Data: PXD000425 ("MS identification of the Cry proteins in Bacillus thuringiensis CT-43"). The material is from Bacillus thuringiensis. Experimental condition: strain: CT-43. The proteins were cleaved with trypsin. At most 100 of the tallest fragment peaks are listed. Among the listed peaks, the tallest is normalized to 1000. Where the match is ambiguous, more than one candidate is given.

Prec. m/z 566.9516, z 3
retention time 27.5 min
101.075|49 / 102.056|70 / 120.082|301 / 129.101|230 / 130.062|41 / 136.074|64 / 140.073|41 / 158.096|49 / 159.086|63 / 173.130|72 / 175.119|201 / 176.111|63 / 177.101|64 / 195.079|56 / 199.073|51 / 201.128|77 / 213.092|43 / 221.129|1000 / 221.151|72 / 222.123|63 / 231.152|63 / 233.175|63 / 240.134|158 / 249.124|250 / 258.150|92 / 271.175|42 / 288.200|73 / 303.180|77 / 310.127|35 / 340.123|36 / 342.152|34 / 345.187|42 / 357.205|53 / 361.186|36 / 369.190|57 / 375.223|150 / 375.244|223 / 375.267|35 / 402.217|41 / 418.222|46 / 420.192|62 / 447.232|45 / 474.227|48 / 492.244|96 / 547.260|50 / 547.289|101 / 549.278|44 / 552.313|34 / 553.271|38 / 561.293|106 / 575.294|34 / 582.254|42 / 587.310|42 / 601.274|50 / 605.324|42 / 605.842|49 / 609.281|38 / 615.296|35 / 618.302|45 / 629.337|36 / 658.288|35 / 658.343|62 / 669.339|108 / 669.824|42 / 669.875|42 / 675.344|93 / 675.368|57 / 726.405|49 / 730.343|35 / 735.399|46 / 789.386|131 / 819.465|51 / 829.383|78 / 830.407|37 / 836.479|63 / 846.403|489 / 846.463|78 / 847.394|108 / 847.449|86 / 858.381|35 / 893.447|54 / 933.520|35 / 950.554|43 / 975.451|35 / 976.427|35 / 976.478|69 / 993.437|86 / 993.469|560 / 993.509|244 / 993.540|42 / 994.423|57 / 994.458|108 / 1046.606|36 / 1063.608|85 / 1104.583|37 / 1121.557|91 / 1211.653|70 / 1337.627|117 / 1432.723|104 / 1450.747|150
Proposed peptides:
1. TFISEKFGNQGDSLR (prob. 0.99)
Chemical formula: C74H115N21O25
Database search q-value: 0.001
Order not shown by the fragments: T1-F2, S4-E5, G11-S13
What each peak is: Imm-E at 102.06 | Imm-F at 120.08 | y1 at 175.12 | a2 at 221.13 | b2 at 249.12 | y2-NH3 at 271.18 | y2 at 288.20 | b7-H2O++ at 418.22 | b8-NH3++ at 447.23 | internal SEKF at 492.24 | y5 at 547.29 | y10++ at 561.29 | y6 at 675.34 | y7 at 789.39 | y8-NH3 at 829.38 | y8 at 846.40 | b8-NH3 at 893.45 | y9-H2O at 975.45 | y9 at 993.47 | y10 at 1121.56 | y12 at 1337.63 | y13-H2O at 1432.72 | y13 at 1450.75